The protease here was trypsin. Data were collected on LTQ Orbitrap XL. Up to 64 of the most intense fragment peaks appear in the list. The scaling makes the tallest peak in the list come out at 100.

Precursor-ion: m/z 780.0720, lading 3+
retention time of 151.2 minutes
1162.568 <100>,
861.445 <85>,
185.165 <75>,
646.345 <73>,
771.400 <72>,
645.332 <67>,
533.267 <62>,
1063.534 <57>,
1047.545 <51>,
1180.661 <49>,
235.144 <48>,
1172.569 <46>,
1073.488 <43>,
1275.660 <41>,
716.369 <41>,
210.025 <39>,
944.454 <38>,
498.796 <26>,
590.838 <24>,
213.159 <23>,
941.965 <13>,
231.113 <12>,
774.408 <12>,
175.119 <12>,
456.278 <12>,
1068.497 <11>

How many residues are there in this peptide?
Length: 21 residues.

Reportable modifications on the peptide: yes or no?
Yes, it carries deamidation on N11.

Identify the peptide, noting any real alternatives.
#1 VLKDPEHLMLN[Deamidated]SVSQLAEGTR - 99%

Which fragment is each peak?
y1: 175.119
a2: 185.165
b2: 213.159
b4: 456.278
y5: 533.267
y6: 646.345
y7: 774.408
y8: 861.445
y17++: 941.965
y10: 1047.545
y19++: 1063.534
y11: 1162.568
y12: 1275.660

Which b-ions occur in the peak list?
b2 and b4.